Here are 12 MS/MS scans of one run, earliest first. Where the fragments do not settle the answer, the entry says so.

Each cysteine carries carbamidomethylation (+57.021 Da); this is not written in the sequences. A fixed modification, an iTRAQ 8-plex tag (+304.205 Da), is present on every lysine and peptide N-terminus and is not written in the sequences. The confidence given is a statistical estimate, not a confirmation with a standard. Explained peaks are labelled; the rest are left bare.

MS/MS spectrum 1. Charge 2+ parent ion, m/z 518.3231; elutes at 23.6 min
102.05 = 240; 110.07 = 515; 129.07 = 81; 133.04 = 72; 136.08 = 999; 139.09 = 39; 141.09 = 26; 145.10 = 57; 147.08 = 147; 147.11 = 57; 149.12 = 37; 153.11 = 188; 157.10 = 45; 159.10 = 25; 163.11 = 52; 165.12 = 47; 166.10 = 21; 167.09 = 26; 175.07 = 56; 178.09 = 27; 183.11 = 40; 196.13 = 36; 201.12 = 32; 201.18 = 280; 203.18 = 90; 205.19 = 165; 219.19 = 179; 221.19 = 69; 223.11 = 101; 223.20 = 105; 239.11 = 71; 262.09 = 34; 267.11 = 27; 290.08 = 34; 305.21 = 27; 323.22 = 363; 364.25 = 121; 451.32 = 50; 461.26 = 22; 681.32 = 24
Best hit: unassigned
Precursor neutral mass: 1034.632 Da

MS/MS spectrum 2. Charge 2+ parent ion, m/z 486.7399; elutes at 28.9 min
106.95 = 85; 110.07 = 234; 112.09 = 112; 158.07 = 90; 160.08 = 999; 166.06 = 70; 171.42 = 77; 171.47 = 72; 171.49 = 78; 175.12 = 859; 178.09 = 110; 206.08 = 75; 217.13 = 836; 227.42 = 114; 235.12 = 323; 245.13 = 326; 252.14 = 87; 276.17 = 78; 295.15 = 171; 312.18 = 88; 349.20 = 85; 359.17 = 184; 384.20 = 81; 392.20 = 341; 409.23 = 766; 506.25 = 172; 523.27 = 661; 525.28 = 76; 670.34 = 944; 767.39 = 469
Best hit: none found
Precursor neutral mass: 971.465 Da

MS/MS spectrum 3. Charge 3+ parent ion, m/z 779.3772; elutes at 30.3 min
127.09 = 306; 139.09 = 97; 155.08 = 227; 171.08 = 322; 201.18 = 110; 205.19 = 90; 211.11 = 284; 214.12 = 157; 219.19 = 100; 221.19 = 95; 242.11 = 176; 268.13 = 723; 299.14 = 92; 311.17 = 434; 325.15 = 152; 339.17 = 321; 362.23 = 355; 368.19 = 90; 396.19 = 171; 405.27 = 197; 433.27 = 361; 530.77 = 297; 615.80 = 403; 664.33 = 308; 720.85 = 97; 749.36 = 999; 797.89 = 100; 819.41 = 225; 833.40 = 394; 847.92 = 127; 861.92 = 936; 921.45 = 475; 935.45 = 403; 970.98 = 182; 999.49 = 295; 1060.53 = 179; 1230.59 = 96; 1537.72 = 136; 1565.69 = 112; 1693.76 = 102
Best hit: unidentified
Precursor neutral mass: 2335.110 Da

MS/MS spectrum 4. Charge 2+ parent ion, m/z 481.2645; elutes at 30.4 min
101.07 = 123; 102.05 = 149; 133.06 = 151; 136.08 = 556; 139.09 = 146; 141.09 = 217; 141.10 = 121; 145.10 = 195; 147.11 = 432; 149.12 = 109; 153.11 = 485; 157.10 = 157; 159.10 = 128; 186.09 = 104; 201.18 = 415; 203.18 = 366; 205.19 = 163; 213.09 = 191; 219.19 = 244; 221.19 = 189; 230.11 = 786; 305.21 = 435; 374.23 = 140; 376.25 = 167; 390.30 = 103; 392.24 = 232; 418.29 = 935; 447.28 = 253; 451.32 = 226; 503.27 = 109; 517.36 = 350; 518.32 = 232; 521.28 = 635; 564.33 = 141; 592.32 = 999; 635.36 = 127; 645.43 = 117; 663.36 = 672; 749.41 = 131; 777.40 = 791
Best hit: unassigned
Precursor neutral mass: 960.514 Da

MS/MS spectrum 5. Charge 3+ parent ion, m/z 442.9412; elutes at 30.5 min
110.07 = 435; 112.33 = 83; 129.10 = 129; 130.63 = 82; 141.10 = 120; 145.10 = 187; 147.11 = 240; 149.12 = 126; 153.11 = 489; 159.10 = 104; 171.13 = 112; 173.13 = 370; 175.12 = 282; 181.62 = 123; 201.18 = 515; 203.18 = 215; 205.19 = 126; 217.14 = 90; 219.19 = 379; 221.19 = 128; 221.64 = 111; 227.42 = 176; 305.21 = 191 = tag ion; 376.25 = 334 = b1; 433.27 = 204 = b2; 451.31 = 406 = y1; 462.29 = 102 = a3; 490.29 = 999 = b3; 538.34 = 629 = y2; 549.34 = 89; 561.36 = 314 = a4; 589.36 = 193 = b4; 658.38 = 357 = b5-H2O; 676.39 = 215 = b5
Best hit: AGGVSLSK
Confidence: secure
Could also be: none
Modified residues: only the fixed ones | Mass error: -8.3 ppm | Matched intensity: 46% | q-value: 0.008 | Precursor neutral mass: 1325.802 Da

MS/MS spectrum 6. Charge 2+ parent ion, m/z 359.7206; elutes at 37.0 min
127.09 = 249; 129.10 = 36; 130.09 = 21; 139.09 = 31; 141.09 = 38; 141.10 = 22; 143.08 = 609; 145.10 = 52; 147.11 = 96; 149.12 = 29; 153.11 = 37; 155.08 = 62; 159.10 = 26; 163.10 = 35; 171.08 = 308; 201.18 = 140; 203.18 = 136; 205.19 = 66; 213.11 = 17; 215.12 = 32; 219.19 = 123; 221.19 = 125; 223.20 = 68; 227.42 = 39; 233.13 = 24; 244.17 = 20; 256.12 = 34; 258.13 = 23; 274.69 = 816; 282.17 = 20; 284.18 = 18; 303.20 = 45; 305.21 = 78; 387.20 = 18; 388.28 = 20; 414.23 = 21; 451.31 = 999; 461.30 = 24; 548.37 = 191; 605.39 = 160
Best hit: none found
Precursor neutral mass: 717.427 Da

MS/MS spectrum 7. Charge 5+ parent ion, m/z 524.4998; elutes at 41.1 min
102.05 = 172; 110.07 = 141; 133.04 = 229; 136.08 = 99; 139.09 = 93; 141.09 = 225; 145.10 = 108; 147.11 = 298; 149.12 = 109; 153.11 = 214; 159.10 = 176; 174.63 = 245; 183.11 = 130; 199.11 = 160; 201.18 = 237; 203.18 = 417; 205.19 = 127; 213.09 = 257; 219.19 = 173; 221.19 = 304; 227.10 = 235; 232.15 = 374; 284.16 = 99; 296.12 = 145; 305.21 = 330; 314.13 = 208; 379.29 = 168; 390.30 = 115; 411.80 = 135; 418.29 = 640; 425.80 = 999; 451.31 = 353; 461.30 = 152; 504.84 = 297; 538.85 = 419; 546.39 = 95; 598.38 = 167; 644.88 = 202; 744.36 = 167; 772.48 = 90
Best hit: not identified
Precursor neutral mass: 2617.463 Da

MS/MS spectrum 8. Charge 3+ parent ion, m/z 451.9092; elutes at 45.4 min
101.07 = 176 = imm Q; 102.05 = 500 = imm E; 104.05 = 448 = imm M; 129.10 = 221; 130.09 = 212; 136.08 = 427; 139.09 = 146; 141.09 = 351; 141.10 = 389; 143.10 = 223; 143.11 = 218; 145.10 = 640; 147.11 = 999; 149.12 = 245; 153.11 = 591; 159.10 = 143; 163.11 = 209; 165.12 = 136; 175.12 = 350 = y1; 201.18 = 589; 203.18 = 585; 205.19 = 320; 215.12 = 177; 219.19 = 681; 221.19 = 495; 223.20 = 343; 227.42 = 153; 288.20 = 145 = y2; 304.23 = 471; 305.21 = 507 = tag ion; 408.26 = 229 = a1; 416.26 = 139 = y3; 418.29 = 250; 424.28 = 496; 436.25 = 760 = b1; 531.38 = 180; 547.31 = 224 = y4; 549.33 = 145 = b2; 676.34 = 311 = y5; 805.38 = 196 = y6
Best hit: MLEEMQIR
Confidence: probable
Could also be: none
Modified residues: only the fixed ones | Mass error: -3.0 ppm | Matched intensity: 29% | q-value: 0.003 | Precursor neutral mass: 1352.706 Da

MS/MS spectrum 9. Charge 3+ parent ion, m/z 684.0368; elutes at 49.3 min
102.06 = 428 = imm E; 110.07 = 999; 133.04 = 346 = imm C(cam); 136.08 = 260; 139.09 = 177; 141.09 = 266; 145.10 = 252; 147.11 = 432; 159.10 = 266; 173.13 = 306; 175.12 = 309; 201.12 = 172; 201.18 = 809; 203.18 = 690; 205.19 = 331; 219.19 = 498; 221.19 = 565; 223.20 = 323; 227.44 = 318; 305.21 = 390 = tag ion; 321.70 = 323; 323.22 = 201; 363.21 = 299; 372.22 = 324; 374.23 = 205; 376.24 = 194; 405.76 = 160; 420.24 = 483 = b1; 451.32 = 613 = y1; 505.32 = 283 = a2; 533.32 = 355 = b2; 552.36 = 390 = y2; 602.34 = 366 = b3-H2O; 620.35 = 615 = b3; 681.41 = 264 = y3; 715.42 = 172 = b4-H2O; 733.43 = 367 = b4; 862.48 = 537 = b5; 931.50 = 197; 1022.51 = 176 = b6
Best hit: DISLECFSLETK
Confidence: secure
Could also be: none
Modified residues: only the fixed ones | Mass error: -1.4 ppm | Matched intensity: 39% | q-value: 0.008 | Precursor neutral mass: 2049.089 Da

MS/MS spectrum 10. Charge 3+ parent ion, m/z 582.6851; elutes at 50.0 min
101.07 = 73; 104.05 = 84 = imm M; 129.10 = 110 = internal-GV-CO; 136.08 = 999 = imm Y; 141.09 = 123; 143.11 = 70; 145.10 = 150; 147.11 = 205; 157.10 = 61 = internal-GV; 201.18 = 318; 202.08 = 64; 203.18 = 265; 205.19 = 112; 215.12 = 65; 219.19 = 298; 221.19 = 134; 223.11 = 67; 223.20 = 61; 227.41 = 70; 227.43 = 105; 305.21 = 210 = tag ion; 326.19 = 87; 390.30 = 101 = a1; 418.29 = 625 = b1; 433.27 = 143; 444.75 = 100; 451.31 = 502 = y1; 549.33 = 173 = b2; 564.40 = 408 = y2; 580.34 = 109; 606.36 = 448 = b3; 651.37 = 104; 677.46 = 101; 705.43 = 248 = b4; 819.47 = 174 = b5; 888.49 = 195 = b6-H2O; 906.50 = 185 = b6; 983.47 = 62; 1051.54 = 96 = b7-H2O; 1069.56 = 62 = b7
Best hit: IMGVNSYILK
Confidence: secure
Could also be: none
Modified residues: only the fixed ones | Mass error: -2.1 ppm | Matched intensity: 62% | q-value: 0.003 | Precursor neutral mass: 1745.033 Da

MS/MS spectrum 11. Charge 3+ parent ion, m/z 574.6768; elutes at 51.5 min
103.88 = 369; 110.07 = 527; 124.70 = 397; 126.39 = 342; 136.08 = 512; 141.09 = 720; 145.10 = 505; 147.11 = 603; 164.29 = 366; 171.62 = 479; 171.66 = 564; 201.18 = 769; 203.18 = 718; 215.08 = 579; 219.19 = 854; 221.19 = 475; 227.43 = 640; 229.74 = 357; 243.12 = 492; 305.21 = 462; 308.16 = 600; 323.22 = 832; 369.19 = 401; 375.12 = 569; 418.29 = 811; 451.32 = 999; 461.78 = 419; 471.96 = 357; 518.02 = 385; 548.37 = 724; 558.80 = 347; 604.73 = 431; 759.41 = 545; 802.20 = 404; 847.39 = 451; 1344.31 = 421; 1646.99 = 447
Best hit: no reliable match
Precursor neutral mass: 1721.009 Da

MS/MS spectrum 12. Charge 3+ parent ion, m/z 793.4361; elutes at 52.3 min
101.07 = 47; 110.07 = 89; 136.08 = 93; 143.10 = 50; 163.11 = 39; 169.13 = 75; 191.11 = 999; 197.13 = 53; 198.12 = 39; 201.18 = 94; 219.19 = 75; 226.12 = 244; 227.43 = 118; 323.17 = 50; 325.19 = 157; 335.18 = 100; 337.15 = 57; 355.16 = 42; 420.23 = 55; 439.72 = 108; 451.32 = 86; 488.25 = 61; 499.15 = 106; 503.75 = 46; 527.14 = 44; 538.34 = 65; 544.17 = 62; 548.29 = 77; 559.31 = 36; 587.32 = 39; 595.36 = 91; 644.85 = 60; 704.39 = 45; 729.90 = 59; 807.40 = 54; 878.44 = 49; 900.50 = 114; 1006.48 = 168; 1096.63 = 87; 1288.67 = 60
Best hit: no peptide assigned
Precursor neutral mass: 2377.286 Da

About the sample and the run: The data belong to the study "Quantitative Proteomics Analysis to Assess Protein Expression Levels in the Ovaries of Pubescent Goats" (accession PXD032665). The biological source of the sample is Capra hircus. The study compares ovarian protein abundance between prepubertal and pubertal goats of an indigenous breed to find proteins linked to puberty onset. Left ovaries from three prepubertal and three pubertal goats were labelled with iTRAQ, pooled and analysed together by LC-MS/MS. Experimental condition: strain: Anhui white goat; material: ovary; itraq mix: prepubertal and pubertal ovaries. Enzyme: trypsin. The instrument used was Q Exactive HF.